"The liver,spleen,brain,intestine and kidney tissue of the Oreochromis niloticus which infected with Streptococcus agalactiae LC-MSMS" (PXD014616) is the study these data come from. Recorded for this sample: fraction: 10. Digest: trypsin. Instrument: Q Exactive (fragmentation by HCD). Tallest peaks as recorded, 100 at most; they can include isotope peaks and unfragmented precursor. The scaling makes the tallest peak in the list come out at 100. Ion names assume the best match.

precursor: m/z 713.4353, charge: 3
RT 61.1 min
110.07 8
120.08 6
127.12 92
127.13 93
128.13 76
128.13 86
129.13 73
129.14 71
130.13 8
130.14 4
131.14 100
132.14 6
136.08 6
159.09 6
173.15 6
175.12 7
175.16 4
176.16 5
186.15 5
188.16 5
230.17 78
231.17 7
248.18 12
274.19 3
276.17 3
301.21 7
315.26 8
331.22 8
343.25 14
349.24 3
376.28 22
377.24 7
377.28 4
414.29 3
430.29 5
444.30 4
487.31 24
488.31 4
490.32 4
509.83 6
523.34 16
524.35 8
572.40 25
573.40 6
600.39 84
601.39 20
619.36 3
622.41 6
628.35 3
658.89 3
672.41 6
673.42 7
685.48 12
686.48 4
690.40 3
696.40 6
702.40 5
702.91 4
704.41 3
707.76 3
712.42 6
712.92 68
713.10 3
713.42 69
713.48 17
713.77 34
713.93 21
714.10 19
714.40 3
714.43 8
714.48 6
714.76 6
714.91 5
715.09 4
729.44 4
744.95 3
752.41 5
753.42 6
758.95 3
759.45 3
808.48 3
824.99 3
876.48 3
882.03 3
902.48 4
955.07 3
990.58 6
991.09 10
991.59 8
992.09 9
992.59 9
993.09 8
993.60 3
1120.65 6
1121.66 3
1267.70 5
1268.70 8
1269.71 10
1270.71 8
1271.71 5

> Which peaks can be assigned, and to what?
y1 +K[+229.1629] 376.28
y2 +F 523.34
y3 +V 622.41
y8 1120.65
y11 2+ +GNK[+229.1629] 824.99
b1 +[+229.1629]-F 377.24
b2 +L 490.32
b5 2+ +GNK[+229.1629] 509.83
b8 2+ +PSN 658.89
b9 2+ +S 702.40
b10 2+ +I 758.95
b11 2+ +V 808.48
a1 349.24
p-NH3 3+ 707.76
F immonium 120.08
whole tag 230.17
reporter ion 127.12
reporter ion 127.13
reporter ion 128.13
reporter ion 128.13
reporter ion 129.13
reporter ion 129.14
reporter ion 130.13
reporter ion 130.14
reporter ion 131.14
reporter ion isotope 132.14
whole tag isotope 231.17
y1 isotope 377.28
y2 isotope 524.35
b9 2+ isotope 702.91
b10 2+ isotope 759.45
y8 isotope 1121.66

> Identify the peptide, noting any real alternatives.
[+229.1629]-FLGNK[+229.1629]PSNSIVFK[+229.1629]
Probability: 99%

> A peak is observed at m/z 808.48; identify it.
For m/z 808.48, the assignment is b11 2+: the first 11 residues (FLGNKPSNSIV), charge 2+.

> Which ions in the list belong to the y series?
y1, y2, y3, y8 and y11.

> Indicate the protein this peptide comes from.
Glucose-6-phosphate isomerase (GPI, I3KPD3), residues 466 to 478.